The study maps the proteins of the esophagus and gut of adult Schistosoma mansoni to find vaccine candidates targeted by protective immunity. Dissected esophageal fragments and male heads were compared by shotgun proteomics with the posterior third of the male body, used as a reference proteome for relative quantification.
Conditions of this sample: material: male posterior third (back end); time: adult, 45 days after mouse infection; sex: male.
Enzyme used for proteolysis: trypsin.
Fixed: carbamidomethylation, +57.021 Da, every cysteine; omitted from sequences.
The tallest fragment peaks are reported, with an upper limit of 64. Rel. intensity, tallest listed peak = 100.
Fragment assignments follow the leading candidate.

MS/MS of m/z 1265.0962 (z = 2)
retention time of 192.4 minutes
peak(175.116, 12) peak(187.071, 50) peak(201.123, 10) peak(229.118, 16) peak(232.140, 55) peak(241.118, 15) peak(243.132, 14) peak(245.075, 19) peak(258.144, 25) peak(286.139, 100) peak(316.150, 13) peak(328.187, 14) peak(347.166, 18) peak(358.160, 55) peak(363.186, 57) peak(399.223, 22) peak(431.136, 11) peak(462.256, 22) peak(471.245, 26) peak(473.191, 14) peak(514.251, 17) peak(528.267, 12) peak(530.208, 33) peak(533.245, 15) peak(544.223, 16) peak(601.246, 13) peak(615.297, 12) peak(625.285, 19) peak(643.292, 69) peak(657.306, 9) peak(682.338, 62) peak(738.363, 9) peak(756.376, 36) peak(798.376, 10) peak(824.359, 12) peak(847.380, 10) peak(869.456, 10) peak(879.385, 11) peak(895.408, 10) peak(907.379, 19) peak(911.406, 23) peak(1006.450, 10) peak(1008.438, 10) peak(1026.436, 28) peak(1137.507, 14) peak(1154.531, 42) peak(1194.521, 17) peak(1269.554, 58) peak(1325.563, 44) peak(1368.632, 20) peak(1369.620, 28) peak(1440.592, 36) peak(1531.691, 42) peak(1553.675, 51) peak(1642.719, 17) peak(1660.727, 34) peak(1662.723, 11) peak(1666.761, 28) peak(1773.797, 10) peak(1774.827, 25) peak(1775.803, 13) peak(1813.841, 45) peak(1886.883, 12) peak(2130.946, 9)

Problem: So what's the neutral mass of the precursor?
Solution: Taking the proton mass 1.00728 off the m/z and then multiplying by 2 gives 2528.178 Da.

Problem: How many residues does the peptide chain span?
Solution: 22 amino acid residues.

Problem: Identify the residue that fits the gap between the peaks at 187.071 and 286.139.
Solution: The spacing comes out at 99.068. That corresponds to valine (V), residue mass 99.068.

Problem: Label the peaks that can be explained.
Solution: b2 at 187.071, int(ID-CO) at 201.123, int(ID) at 229.118, int(EL) at 243.132, int(DE) at 245.075, a3 at 258.144, b3 at 286.139, int(VSE) at 316.150, int(VID) at 328.187, int(IDE) at 358.160, y3 at 363.186, b4 at 399.223, y4 at 462.256, int(IDEL) at 471.245, b5 at 514.251, a6 at 615.297, b6-H2O at 625.285, b6 at 643.292, y6 at 682.338, b7-H2O at 738.363, b7 at 756.376, b8 at 869.456, y8 at 911.406, y9 at 1026.436, y10-NH3 at 1137.507, y10 at 1154.531, y11 at 1269.554, y12 at 1368.632, y13 at 1531.691, y14-H2O at 1642.719, y14 at 1660.727, y15 at 1773.797, y16 at 1886.883, y18 at 2130.946

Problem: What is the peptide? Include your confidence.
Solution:
  DAVIDELLEYVDKDNDGYVSEK (almost certain)

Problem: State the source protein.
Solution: Reticulocalbin-3 (A0A3Q0KPD3), residues 191 to 212.